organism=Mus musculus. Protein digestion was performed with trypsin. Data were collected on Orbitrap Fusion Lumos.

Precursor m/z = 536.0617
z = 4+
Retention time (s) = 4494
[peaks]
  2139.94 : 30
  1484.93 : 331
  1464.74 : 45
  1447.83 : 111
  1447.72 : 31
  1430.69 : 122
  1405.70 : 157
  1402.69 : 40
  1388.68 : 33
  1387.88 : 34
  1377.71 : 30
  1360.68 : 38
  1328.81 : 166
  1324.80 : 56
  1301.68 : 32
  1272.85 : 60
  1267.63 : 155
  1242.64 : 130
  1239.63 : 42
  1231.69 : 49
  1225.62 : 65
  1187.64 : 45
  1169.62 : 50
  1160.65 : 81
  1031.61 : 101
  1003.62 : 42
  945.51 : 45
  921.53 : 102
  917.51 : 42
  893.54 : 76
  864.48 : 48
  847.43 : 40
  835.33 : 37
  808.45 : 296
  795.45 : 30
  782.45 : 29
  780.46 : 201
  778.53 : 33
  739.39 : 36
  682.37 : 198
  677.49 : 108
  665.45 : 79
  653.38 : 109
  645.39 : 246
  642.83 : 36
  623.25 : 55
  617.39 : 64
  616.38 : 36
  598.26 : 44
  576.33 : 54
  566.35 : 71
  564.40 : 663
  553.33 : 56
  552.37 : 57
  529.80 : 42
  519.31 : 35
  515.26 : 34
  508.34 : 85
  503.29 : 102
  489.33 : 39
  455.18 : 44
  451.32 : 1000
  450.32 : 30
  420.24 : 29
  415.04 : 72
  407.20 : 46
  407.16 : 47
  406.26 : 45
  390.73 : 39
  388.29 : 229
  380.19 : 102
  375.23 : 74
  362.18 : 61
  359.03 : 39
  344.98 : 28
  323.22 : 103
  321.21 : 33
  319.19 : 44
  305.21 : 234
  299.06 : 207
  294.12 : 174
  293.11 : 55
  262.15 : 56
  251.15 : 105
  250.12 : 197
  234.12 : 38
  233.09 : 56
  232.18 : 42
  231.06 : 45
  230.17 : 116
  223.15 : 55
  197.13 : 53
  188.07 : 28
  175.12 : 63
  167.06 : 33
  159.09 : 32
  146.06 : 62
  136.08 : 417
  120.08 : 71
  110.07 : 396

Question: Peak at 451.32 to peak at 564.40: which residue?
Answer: Between the peaks lies a gap of 113.08, matching leucine or isoleucine (L/I), for which the residue mass is 113.08.

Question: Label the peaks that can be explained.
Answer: 110.07: imm H | 136.08: imm Y | 250.12: a2+ | 305.21: whole tag | 362.18: int ELH-H2O | 380.19: int ELH | 407.16: b3+ | 451.32: y1+ | 564.40: y2+ | 642.83: b8-NH3++ | 645.39: int PDK[+304.2071] | 677.49: y3+ | 782.45: int HPDK[+304.2071] | 808.45: int PDK[+304.2071]Y | 921.53: int PDK[+304.2071]YI | 1272.85: y5+ | 1301.68: b8+ | 1387.88: y6+ | 1447.72: b9-NH3+ | 1464.74: b9+ | 1484.93: y7+

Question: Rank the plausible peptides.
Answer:
- NYELHPDK[+304.2071]YILK[+304.2071], 99%

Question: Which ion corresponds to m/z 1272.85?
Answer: The annotation at m/z 1272.85 is y5+, which stands for the last 5 residues (KYILK), charge 1+.

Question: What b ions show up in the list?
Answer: b3, b8 and b9.

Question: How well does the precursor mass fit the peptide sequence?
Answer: Error in ppm: 0.0 (calculated m/z 536.0617).